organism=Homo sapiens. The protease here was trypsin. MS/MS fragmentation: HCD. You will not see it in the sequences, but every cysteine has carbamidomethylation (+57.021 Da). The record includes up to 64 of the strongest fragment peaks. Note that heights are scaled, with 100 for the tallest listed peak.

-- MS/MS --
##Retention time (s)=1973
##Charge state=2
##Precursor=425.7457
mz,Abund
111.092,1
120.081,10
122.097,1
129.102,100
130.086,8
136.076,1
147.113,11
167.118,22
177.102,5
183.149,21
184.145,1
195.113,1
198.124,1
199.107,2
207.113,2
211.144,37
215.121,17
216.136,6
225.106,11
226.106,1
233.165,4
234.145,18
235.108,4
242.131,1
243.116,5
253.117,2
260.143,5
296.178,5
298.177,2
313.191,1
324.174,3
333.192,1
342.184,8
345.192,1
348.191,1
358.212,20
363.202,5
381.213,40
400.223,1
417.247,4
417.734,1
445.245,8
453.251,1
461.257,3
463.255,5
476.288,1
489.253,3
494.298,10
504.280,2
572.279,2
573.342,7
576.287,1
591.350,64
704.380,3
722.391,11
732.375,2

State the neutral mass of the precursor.
Mass (neutral) 849.477 Da, computed as (m/z − 1.00728) × 2.

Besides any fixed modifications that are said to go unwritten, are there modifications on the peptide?
No reportable modification.

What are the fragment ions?
y1+ +K at 147.113, y2+ +S at 234.145, y3+ +F at 381.213, y4+ +L at 494.298, y5+ +P at 591.350, y5++ at 296.178, y6+ +M at 722.391, b2+ +KM at 260.143, b6+ at 704.380, y1-H2O+ at 129.102, y1-NH3+ at 130.086, y2-H2O+ at 216.136, y3-H2O+ at 363.202, y4-H2O+ at 476.288, y5-H2O+ at 573.342, b2-H2O+ at 242.131, b2-NH3+ at 243.116, b4-NH3+ at 453.251, int(PL-CO) at 183.149, int(FS-CO) at 207.113, int(PL) at 211.144, int(FS) at 235.108, int(MPL) at 342.184, int(LFS) at 348.191, int(PLF) at 358.212, int(PLFS) at 445.245, int(MPLF) at 489.253, F immonium at 120.081

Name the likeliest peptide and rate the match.
KMPLFSK
Match confidence: 99%
Lower-ranked matches: nothing close

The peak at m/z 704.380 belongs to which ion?
The ion observed at m/z 704.380 is b6+. It represents the first 6 residues (KMPLFS), charge 1+.

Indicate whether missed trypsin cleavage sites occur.
1; cleavage was missed after K1.

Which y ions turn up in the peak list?
y1, y2, y3, y4, y5 and y6.